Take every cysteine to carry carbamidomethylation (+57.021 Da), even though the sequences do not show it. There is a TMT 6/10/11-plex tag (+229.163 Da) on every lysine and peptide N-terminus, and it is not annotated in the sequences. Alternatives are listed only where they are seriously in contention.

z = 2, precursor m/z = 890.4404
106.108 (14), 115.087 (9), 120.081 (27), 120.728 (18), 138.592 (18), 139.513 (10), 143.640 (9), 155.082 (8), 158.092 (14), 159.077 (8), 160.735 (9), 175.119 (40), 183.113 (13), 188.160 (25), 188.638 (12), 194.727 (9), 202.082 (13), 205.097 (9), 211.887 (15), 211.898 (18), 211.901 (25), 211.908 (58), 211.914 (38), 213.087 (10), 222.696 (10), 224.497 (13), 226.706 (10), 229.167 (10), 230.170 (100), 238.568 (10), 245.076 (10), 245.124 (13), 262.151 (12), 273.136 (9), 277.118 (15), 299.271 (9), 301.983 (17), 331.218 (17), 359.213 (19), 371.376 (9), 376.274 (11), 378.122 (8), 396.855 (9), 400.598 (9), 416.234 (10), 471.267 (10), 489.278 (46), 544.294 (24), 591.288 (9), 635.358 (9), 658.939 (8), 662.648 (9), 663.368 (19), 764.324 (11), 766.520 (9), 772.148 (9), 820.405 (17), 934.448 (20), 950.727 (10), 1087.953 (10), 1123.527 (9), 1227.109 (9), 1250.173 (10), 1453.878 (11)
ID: EGAGFENLEDLNSR
Estimated probability: 99%
Not ruled out: -
Modified residues: only the fixed ones
Formula: C72[13C]4H119N20[15N]O28
Precursor error: +1.4 ppm
Explained intensity: 36%
Bonds covered: 8 of 13
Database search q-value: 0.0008
Residues whose order the peaks leave open: A3-G4, F5-E6, L8-D10, L11-N12
Assigned peaks:
y1 175.119
y2 262.151
y4 489.278
b1 359.213
b2 416.234
b4 544.294
b6 820.405
b7 934.448
y1-17 158.092
y2-17 245.124
y4-18 471.267
a1 331.218
immonium F 120.081
cleaved tag 230.170

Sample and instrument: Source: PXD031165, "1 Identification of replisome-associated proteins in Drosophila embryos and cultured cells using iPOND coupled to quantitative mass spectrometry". Sampled organism(s): Drosophila melanogaster. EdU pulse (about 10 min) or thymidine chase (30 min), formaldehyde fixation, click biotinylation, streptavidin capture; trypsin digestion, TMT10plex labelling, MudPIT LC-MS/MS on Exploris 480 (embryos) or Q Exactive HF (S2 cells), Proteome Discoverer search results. The protein sample was treated with trypsin for digestion. Ion dissociation was performed by HCD.